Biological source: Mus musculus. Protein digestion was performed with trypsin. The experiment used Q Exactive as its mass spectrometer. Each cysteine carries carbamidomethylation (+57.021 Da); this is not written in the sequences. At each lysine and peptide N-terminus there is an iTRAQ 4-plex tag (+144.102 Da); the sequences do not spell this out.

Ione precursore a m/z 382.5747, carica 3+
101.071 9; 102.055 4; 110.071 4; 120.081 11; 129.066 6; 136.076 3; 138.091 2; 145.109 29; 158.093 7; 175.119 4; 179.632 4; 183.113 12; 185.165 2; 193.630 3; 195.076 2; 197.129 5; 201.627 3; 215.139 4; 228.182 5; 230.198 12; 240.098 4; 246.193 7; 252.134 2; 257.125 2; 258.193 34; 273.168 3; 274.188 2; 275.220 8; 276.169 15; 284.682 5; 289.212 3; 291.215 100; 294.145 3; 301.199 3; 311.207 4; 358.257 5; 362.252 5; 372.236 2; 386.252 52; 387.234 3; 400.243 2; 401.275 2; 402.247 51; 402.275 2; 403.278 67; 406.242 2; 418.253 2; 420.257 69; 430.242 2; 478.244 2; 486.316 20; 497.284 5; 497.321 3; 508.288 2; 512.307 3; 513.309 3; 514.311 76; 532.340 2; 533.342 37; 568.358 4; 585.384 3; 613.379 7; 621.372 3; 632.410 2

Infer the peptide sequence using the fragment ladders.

The precursor is at m/z 382.5747, its charge is 3+, and its neutral mass is 1144.702 Da.

y-ion series, C-terminus onward, starting at 19.018 (water plus a proton):
y1 291.215: +272.197 = K(+144.10)
y2 420.257: +129.042 = E
y3 533.342: +113.085 = L/I
y4 632.410: +99.068 = V
The last y ion falls 513.30 short of MH+, which corresponds to an unassigned stretch

b fragments, read from the N-terminus, starting with one proton (1.007):
b1 258.193: +257.186 = L/I with the terminal +144.10
b2 386.252: +128.059 = Q
b3 514.311: +128.059 = Q
b4 613.379: +99.068 = V
Spacing between the final b ion and MH+ minus water: 514.32 = an unassigned stretch

The assignment is LQQVLEK, and calculation gives its mass as 1144.706 Da. Note that the steps do not separate L from I.

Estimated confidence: firm
Marked peaks: y1 at 291.215 | b3 at 514.311 | y2 at 420.257 | b2 at 386.252 | y2-H2O at 402.247 | y3 at 533.342 | b1 at 258.193 | cleaved tag at 145.109 | a3 at 486.316 | a1 at 230.198 | imm(Q) at 101.071 | b4 at 613.379 | b3-NH3 at 497.284 | a2 at 358.257 | imm(E) at 102.055 | a4 at 585.384 | y2-H2O 2+ at 201.627 | internal-QQ at 257.125 | y4 at 632.410 | y1-NH3 at 274.188